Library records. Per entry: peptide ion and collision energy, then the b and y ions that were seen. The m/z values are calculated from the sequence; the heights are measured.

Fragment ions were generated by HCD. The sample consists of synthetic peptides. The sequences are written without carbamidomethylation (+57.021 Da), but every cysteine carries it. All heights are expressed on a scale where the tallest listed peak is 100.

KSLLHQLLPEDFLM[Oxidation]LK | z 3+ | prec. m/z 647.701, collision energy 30
147.113 3 y1
216.134 1 b2
260.197 4 y2
290.184 1 b5++
354.214 43 b6++
407.232 7 y3
410.756 75 b7++
442.302 2 b4
467.298 55 b8++
504.757 79 y8++
515.824 2 b9++
520.316 5 y4
561.299 7 y9++
579.361 12 b5
580.345 4 b10++
637.859 3 b11++
667.385 9 y5
707.420 13 b6
711.393 4 b12++
750.400 3 y12++
767.935 1 b13++
782.412 15 y6
820.504 24 b7
907.000 5 y15++
911.454 13 y7
933.588 29 b8
1008.507 100 y8
1121.591 8 y9
1234.675 4 y10

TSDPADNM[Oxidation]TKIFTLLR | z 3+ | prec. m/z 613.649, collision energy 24
175.119 1 y1
189.087 15 b2
288.203 1 y2
304.114 13 b3
401.287 1 y3
445.795 1 y7++
502.335 2 y4
626.858 4 y10++
649.403 3 y5
684.371 5 y11++
719.890 9 y12++
762.487 2 y6
768.416 100 y13++
825.930 51 y14++
869.446 11 y15++
890.582 1 y7

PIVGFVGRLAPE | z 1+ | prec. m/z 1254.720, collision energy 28
211.144 12 b2
245.113 9 y2
367.234 8 b4
514.302 24 b5
613.371 47 b6
642.357 15 y6
741.425 13 y7
826.493 100 b8
888.494 15 y8
939.577 39 b9
945.515 16 y9
1010.615 98 b10
1107.667 21 b11

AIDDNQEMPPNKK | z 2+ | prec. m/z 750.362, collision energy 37
147.113 3 y1
185.128 14 b2
275.208 3 y2
486.303 18 y4
583.356 100 y5
714.397 13 y6
843.439 5 y7
1315.595 4 y11

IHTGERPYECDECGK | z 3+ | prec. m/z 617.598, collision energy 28
147.113 2 y1
204.134 3 y2
251.150 36 b2
347.685 1 b6++
352.198 4 b3
364.165 4 y3
493.208 4 y4
657.266 2 y10++
679.793 2 b11++
721.787 1 y11++
744.315 1 b12++
750.298 18 y12++
768.265 2 y6
800.822 100 y13++
824.330 1 b13++
852.841 1 b14++
869.351 5 y14++
897.308 1 y7
1157.424 1 y9

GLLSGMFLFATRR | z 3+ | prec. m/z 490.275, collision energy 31
171.113 14 b2
175.119 10 y1
284.197 2 b3
325.690 1 y5++
382.232 1 y6++
455.767 4 y7++
521.287 1 y8++
549.797 30 y9++
593.313 98 y10++
649.856 100 y11++

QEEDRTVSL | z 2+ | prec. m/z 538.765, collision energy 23
132.102 21 y1
219.134 100 y2
258.108 13 b2
318.202 2 y3
380.167 1 b6++
387.151 2 b3
410.214 3 y7++
419.250 1 y4
429.701 14 b7++
473.217 21 b8++
575.351 5 y5
690.378 10 y6
759.327 3 b6
819.421 33 y7
858.395 24 b7
945.427 5 b8
948.463 6 y8

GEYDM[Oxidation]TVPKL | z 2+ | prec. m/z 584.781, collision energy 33
132.102 2 y1
187.071 19 b2
260.197 21 y2
350.135 2 b3
352.704 1 y6++
357.250 100 y3
410.218 1 y7++
456.318 8 y4
465.162 2 b4
491.749 3 y8++
557.366 5 y5
612.197 1 b5
704.401 9 y6
713.245 2 b6
812.313 1 b7
819.428 17 y7
982.491 12 y8

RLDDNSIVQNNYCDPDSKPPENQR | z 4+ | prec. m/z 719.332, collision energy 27
175.119 3 y1
303.178 1 y2
351.164 9 b6++
370.688 19 y6++
389.863 1 y10+++
407.706 11 b7++
417.220 4 y3
428.206 10 y11+++
434.735 3 y7++
457.241 9 b8++
478.251 7 y8++
481.549 2 y12+++
500.246 5 b4
521.270 2 b9++
535.765 2 y9++
535.904 2 y13+++
578.291 5 b10++
584.291 50 y10++
611.932 3 y15+++
614.289 10 b5
635.313 9 b11++
641.805 14 y11++
643.316 9 y5
654.618 6 y16+++
687.641 6 y17+++
701.321 81 b6
716.844 8 b12++
721.820 43 y12++
740.369 79 y6
803.352 35 y13++
814.405 100 b7
860.373 28 y14++
868.464 3 y7
913.474 44 b8
917.395 51 y15++
955.496 11 y8
981.424 29 y16++
1030.958 23 y17++
1041.532 13 b9
1155.575 3 b10
1167.575 15 y10
1269.618 4 b11

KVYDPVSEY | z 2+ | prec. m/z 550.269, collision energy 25
182.081 100 y1
228.171 3 b2
302.160 2 b5++
311.124 13 y2
351.695 9 b6++
391.234 9 b3
395.211 5 b7++
398.156 28 y3
459.732 2 b8++
497.224 1 y4
506.261 32 b4
594.277 16 y5
603.314 13 b5
702.382 84 b6
709.304 6 y6
789.414 40 b7
872.367 1 y7
918.457 79 b8

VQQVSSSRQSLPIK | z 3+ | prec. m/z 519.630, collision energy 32
147.113 35 y1
228.134 36 b2
260.197 4 y2
356.193 9 b3
357.250 18 y3
551.814 32 y10++
601.349 33 y11++
665.378 100 y12++
729.407 28 y13++

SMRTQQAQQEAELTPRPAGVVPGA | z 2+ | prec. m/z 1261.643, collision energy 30
244.129 100 y3
343.198 20 y4
375.181 43 b3
476.229 21 b4
604.287 17 b5
667.377 11 y8
694.815 13 b12++
732.346 19 b6
803.383 18 b7
920.531 68 y10
928.458 47 b16++
931.441 10 b8
1021.579 34 y11
1041.013 9 b19++
1059.500 13 b9
1090.547 18 b20++
1134.663 75 y12
1140.082 43 b21++
1152.606 10 y22++
1188.543 64 b10
1217.119 13 b23++
1218.127 25 y23++
1334.743 63 y14
1388.622 56 b12
1463.785 19 y15
1501.706 23 b13
1591.844 14 y16
1602.754 45 b14
1719.902 19 y17
1790.940 15 y18